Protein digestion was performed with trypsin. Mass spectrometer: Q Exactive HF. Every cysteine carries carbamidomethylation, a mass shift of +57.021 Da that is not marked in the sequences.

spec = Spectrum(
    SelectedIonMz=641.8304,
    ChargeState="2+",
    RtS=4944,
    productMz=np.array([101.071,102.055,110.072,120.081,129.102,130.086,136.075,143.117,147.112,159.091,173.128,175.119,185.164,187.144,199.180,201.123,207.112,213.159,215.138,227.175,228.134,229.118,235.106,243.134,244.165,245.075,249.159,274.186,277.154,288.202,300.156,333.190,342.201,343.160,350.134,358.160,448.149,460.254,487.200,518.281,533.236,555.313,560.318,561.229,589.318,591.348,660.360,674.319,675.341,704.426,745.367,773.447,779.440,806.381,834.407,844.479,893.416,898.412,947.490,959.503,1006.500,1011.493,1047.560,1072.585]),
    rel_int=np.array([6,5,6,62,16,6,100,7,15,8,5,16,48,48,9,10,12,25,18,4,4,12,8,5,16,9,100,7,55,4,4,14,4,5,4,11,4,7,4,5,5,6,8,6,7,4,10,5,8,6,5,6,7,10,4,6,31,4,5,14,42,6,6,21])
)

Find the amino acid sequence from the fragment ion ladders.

A precursor at m/z 641.8304 with charge 2+ means a neutral mass of 1281.646 Da.

y series (read from the C-terminus; start 19.018, water plus a proton):
y1 147.112: +128.094 = K
y2 333.190: +186.078 = W
y4 560.318: +227.128 = a mass that would fit A + R, or L/I + N, or Q + V
y5 675.341: +115.023 = D
y6 806.381: +131.040 = M
y7 893.416: +87.035 = S
y8 1006.500: +113.084 = L/I
From the last y ion up to MH+: 276.15 = a mass that would fit L/I + Y

Sequence with mass gaps: <gap 276.15>LSMD<gap 227.128>WK. Read L as L or I.

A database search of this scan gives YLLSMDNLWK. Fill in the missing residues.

YL accounts for the 276.15 gap (calc. 276.147).
NL accounts for the 227.128 gap (calc. 227.127).
Its calculated mass is 1281.643 Da, and the precursor gives 1281.646.

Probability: 0.99
Marked peaks:
129.102 → y1-H2O
130.086 → y1-NH3
136.075 → immonium Y
147.112 → y1
159.091 → immonium W
173.128 → int(LS-CO)
199.180 → int(LL-CO)
201.123 → int(LS)
227.175 → int(LL)
228.134 → int(NL)
249.159 → a2
277.154 → b2
333.190 → y2
343.160 → int(DNL)
448.149 → int(SMDN)
560.318 → y4
675.341 → y5
806.381 → y6
893.416 → y7
1006.500 → y8